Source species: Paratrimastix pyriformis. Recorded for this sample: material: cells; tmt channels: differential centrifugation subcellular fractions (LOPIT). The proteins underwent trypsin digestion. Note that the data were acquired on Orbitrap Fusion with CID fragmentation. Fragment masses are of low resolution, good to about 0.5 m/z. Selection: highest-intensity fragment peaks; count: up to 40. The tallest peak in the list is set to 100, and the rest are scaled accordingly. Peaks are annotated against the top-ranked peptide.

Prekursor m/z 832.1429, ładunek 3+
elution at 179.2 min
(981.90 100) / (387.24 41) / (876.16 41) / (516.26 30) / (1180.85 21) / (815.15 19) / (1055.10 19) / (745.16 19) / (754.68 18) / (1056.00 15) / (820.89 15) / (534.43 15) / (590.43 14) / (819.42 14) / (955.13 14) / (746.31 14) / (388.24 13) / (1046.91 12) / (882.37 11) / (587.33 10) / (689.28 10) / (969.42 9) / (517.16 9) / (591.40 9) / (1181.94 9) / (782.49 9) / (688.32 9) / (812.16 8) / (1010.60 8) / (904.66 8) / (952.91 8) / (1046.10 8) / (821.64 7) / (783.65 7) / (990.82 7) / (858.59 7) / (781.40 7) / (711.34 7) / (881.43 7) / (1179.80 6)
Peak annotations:
- y3, 387.24
- y4, 516.26
- y5, 587.33
- y6, 688.32
- y7, 745.16
- y8, 858.59
- b5, 711.34
- b6, 782.49
- b7, 881.43
- b10, 1179.80
- b10++, 590.43
- b13++, 754.68
- b14++, 819.42
- b19++, 1055.10
- y9-H2O, 969.42
- y3 13C, 388.24
- y4 13C, 517.16
Assignment: [TMT6plex]-ALLLAAVQGISQLELGTAEPDR (0.90)
PTMs: a TMT 6/10/11-plex tag on the N-terminus
Elemental formula: C107[13C]4H189N28[15N]O35
Monoisotopic mass: 2493.4005 Da
Mass error: +2.5 ppm
Explained intensity: 39%
Cleavages seen: 11 of 21
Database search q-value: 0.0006
From protein: Cullin N-terminal domain-containing protein (PAPYR_2820, A0ABQ8UTB6)
Species: Paratrimastix pyriformis